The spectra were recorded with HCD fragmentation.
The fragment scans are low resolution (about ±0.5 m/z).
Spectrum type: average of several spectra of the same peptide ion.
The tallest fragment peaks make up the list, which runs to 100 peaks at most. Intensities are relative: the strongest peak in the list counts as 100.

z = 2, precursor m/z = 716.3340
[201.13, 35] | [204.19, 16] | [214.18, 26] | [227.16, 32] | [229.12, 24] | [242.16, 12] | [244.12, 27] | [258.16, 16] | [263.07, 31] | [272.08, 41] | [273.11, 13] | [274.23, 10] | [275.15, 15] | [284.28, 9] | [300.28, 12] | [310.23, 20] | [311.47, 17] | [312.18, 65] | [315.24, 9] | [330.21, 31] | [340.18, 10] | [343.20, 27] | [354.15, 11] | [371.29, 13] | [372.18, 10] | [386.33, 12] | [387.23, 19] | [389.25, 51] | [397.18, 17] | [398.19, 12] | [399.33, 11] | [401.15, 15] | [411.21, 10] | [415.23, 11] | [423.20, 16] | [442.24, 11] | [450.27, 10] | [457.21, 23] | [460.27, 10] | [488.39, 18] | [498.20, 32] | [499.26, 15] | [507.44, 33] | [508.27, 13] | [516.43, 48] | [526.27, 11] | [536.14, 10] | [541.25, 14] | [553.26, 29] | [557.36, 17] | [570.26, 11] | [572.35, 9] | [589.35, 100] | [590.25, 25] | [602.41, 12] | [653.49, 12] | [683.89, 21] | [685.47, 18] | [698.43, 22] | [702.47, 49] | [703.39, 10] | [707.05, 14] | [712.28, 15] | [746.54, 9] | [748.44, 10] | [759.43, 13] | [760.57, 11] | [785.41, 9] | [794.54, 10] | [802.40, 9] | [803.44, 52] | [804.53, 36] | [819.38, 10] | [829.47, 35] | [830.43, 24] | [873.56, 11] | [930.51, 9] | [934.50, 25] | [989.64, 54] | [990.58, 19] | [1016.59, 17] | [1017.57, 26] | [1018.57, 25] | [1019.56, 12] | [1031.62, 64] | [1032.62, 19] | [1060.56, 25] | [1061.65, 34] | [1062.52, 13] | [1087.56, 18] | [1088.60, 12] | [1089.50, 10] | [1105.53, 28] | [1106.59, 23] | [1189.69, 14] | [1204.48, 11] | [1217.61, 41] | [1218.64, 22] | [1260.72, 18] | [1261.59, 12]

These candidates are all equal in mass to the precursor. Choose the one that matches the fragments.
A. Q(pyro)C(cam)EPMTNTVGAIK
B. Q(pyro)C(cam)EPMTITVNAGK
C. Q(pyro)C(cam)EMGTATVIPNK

Q(pyro)C(cam)EPMTITVNAGK, choice B.

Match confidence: secure
Assignments: [(204.19, "y2"), (244.12, "a2"), (258.16, "y3-NH3"), (272.08, "b2"), (275.15, "y3"), (389.25, "y4"), (401.15, "b3"), (488.39, "y5"), (498.20, "b4"), (516.43, "y10 2+"), (589.35, "y6"), (590.25, "y6 M+1"), (702.47, "y7"), (703.39, "y7 M+1"), (712.28, "b6-H2O"), (803.44, "y8"), (934.50, "y9"), (1031.62, "y10"), (1032.62, "y10 M+1")]